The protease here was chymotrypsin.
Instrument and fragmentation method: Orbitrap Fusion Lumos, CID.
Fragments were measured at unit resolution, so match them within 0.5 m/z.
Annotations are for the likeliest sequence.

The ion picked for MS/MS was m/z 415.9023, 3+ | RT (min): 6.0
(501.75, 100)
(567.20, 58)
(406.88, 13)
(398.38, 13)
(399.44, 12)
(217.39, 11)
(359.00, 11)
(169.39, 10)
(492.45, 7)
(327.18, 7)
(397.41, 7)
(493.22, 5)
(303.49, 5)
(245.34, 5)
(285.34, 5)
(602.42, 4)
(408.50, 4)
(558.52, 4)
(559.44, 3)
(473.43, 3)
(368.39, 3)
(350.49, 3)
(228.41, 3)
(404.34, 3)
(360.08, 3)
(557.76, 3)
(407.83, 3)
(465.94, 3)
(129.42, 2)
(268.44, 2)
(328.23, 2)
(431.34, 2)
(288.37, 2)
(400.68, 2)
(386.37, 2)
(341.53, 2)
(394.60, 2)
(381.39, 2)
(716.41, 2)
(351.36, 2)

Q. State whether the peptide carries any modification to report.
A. No reportable modification.

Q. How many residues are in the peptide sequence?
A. The peptide has 11 residues.

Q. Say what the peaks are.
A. y9^2 501.75, y10^2 +M 567.20, b2 +IM 245.34, a2 217.39, a3 288.37

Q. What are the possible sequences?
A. IMADKQKNGIK (confident)

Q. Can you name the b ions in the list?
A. b2.